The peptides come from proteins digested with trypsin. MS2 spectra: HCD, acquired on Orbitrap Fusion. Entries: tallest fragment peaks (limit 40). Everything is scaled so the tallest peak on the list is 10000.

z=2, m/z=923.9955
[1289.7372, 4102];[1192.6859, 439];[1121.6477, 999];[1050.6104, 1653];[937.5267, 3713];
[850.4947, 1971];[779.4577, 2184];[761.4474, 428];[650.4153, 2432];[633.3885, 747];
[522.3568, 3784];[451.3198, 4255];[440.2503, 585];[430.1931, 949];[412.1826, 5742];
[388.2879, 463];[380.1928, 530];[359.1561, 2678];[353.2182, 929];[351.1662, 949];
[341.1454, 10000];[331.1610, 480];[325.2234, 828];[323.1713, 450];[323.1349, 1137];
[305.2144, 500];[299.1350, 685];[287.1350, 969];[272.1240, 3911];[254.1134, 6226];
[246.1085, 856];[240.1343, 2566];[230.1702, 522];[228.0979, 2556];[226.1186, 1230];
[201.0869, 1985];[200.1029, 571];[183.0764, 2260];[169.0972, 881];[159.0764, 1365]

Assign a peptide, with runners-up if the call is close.
(+42.01)-ASASAQPAALSAEQAK(+304.21) (confidence 99%)

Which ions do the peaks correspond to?
int SA at 159.0764, int PA at 169.0972, b2-H2O at 183.0764, int AQ at 200.1029, b2 at 201.0869, int QP at 226.1186, int SAS-H2O at 228.0979, int PAA at 240.1343, int SAS at 246.1085, b3-H2O at 254.1134, b3 at 272.1240, int SAQ at 287.1350, tag ion at 305.2144, a4 at 331.1610, b4-H2O at 341.1454, int PAAL at 353.2182, b4 at 359.1561, b5-H2O at 412.1826, b5 at 430.1931, int PAALS at 440.2503, y1 at 451.3198, y2 at 522.3568, y3-NH3 at 633.3885, y3 at 650.4153, y4-H2O at 761.4474, y4 at 779.4577, y5 at 850.4947, y6 at 937.5267, y7 at 1050.6104, y8 at 1121.6477, y9 at 1192.6859, y10 at 1289.7372

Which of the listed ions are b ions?
b2, b3, b4 and b5.